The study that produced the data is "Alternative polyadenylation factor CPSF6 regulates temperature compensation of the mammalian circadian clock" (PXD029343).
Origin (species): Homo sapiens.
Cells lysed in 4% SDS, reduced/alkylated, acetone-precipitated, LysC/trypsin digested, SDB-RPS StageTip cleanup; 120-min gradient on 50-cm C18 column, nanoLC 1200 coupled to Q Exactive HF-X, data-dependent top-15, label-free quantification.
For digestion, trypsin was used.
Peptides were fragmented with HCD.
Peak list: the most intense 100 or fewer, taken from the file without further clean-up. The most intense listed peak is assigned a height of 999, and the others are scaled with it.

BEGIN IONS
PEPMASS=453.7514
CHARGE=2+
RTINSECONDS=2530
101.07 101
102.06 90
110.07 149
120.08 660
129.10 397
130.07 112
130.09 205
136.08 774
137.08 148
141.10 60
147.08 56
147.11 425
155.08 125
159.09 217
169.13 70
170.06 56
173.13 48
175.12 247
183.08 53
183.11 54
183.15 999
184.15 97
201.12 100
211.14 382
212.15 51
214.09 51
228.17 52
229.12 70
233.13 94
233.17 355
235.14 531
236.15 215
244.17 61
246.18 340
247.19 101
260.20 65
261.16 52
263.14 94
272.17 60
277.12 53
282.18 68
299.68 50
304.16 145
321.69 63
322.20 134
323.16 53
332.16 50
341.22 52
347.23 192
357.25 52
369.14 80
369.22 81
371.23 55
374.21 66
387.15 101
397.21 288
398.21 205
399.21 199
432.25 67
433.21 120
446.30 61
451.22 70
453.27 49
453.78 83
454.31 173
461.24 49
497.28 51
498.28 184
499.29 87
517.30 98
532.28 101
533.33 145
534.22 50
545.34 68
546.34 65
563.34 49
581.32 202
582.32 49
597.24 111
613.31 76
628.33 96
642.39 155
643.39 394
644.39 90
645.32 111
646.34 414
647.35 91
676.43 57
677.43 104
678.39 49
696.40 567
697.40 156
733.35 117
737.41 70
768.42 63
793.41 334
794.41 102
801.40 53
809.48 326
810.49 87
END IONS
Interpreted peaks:
- y1, 147.11
- y2, 260.20
- y4, 517.30
- y5, 646.34
- y6, 793.41
- y6++, 397.21
- b2, 261.16
- y1-H2O, 129.10
- y1-NH3, 130.09
- y3-NH3, 371.23
- y4-H2O, 499.29
- y5-H2O, 628.33
- a2, 233.17
- int EEQ-H2O, 369.14
- int EEQ, 387.15
- int FEEQ, 534.22
- imm(Q), 101.07
- imm(E), 102.06
- imm(F), 120.08
- y5 isotope, 647.35
- y6 isotope, 794.41
Assignment: LFEEQLK 99%
Molecular formula: C42H67N9O13
Theoretical neutral mass: 905.4858 Da
Mass error: +2.7 ppm
Intensity explained: 27%
Taxon: Homo sapiens
Neutral mass: 905.488 Da
Residues the ladder does not order: E4-Q5
Probable co-eluting peptide: PLYSVTVK, 2+, precursor 453.77. Ions: b2 211.14, y2 246.18, y3 347.23, b3 374.21, y4 446.30, b4 461.24, y5 533.33, y6 696.40, y7 809.48